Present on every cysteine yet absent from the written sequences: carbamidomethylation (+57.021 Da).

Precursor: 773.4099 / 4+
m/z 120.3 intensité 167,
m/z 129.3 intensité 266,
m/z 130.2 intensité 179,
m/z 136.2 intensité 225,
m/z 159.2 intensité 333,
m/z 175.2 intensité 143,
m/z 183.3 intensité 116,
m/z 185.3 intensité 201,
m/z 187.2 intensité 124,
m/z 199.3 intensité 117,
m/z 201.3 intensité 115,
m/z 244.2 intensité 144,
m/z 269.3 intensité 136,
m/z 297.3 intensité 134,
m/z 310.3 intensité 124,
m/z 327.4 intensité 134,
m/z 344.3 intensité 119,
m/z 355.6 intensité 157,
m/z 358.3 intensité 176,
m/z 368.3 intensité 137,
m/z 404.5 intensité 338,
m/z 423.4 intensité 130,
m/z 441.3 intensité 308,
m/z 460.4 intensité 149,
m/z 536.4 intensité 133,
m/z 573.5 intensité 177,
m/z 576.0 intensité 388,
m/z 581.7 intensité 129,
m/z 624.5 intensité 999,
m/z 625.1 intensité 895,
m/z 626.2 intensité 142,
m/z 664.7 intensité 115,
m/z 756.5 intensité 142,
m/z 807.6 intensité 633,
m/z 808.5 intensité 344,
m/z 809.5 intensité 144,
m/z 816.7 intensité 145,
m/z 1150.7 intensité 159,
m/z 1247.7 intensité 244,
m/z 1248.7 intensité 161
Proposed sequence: ASVGAPPDILGPLGQNWGLPPMDPHIITAR
How sure: very likely
Molecular formula: C140H220N38O39S
Mass error: -0.5 ppm
From protein: 4-alpha-glucanotransferase (malQ, P15977)
Protein positions: 397-426
Annotation: 175.2 y1, 297.3 b4-H2O, 358.3 a5, 368.3 b5-H2O, 404.5 y7^2+, 460.4 y4, 573.5 y5, 576.0 y10^2+, 624.5 y11^2+, 807.6 y7, 1150.7 y10, 1247.7 y11, 1248.7 y11 13C

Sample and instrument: This sample is of Escherichia coli origin. Sample details: material: cell pellet; medium: Mueller-Hinton II broth; time: overnight culture. The protease used was trypsin. Fragmentation: HCD; instrument: Orbitrap Fusion Lumos. Fragment tolerance: 0.5 m/z.